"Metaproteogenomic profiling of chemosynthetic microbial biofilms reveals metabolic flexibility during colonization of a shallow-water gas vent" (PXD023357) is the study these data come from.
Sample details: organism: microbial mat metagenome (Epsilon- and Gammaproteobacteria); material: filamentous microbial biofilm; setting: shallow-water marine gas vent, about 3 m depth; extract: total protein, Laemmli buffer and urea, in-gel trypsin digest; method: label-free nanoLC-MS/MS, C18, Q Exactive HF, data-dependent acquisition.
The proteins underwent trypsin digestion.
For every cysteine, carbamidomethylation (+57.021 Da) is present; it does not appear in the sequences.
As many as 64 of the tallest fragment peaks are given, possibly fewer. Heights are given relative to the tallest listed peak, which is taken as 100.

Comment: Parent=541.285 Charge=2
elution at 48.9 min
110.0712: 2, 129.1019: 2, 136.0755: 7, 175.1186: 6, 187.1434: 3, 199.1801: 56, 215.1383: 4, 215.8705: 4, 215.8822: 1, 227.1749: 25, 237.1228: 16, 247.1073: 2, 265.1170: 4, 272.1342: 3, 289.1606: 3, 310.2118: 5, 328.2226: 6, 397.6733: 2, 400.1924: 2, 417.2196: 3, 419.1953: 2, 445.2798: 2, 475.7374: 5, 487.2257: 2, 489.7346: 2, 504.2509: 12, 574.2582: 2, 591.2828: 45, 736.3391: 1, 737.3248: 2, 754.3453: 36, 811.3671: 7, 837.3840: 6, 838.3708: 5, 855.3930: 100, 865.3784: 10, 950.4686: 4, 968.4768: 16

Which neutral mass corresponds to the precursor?
Subtract 1.00728 from the m/z and multiply the result by 2: 1080.555 Da.

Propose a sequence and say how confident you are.
ILTYSSQNR
Est. probability: 0.99

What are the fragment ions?
imm. Y 136.0755
y1 175.1186
internal-LT-CO 187.1434
a2 199.1801
internal-LT 215.1383
b2 227.1749
internal-TY-CO 237.1228
internal-TY-H2O 247.1073
internal-TY 265.1170
y2-NH3 272.1342
y2 289.1606
b3-H2O 310.2118
b3 328.2226
y3-NH3 400.1924
y3 417.2196
y7-H2O^2 419.1953
y8-H2O^2 475.7374
y4-NH3 487.2257
y4 504.2509
y5-NH3 574.2582
y5 591.2828
y6-H2O 736.3391
y6-NH3 737.3248
y6 754.3453
y7-H2O 837.3840
y7-NH3 838.3708
y7 855.3930
y8-H2O 950.4686
y8 968.4768

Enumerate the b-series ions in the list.
b2 and b3.

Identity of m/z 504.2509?
The peak at m/z 504.2509 is assigned to y4, which represents the last 4 residues (SQNR), charge 1+.

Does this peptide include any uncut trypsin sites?
Count: 0.

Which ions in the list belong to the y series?
y1, y2, y3, y4, y5, y6, y7 and y8.